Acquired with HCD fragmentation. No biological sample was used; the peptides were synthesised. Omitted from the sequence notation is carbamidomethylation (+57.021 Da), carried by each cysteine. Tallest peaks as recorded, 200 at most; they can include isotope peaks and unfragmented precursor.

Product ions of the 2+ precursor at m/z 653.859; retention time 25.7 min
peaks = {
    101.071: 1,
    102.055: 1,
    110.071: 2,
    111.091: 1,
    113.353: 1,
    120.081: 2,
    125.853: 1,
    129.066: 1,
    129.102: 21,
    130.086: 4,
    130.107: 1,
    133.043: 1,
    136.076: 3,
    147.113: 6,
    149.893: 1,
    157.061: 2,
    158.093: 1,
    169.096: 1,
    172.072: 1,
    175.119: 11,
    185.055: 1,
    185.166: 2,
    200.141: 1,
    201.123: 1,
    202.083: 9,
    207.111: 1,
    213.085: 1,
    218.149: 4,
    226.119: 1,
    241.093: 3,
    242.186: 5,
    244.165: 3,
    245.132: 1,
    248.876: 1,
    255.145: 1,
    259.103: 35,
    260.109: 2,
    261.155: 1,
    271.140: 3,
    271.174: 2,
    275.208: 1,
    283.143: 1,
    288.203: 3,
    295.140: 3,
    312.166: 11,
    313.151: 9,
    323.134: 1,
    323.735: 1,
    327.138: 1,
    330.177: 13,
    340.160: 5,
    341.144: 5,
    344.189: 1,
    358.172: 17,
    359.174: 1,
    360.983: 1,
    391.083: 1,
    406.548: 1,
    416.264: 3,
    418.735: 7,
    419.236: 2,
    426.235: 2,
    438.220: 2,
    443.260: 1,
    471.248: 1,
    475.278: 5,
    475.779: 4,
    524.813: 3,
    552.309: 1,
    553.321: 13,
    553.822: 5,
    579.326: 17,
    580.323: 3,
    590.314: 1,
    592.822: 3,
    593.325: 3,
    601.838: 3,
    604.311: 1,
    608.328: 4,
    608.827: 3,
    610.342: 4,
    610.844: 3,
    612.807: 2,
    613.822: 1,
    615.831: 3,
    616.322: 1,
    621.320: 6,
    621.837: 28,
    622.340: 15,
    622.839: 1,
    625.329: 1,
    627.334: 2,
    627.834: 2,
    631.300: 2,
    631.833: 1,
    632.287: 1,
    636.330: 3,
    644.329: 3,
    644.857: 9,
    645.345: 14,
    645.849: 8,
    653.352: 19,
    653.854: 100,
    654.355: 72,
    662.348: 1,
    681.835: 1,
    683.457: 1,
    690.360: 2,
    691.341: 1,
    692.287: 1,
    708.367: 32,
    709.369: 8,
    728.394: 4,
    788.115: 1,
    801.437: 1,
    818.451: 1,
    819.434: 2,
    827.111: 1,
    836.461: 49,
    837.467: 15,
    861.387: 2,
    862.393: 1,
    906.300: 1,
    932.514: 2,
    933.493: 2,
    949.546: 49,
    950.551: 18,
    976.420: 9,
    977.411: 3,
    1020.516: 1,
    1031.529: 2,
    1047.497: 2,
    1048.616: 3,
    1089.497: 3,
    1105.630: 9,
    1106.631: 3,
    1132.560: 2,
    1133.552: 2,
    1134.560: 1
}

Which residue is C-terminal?
Arginine, written R.

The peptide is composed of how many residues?
Its length is 11 residues.

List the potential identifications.
SNGVIKEYQIR
Est. probability: 99%
Alternative assignments: none found

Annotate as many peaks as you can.
101.07 Q immonium, 102.06 E immonium, 136.08 Y immonium, 158.09 y1-NH3+, 172.07 int NG, 175.12 y1+, 185.06 b2-NH3+, 202.08 b2+, 241.09 b3-H2O+, 242.19 int IK, 259.10 b3+, 260.11 b3+ isotope, 271.14 int NGV, 271.17 y2-NH3+, 288.20 y2+, 330.18 a4+, 340.16 b4-H2O+, 341.14 b4-NH3+, 358.17 b4+, 359.17 b4+ isotope, 416.26 y3+, 418.74 y6++, 419.24 y6++ isotope, 475.28 y7++, 475.78 y7++ isotope, 524.81 y8++, 553.32 y9++, 553.82 y9++ isotope, 579.33 y4+, 610.34 y10++, 610.84 y10++ isotope, 644.86 precursor-H2O++, 645.35 precursor-NH3++, 645.85 precursor-NH3++ isotope, 690.36 y5-H2O+, 691.34 y5-NH3+, 708.37 y5+, 709.37 y5+ isotope, 728.39 b7+, 818.45 y6-H2O+, 819.43 y6-NH3+, 836.46 y6+, 837.47 y6+ isotope, 932.51 y7-NH3+, 949.55 y7+, 950.55 y7+ isotope, 1048.62 y8+, 1105.63 y9+, 1106.63 y9+ isotope

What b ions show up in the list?
b2, b3, b4 and b7.

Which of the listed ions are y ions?
y1, y2, y3, y4, y5, y6, y7, y8, y9 and y10.

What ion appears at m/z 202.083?
Assignment for m/z 202.083: b2+, i.e. the first 2 residues (SN), charge 1+.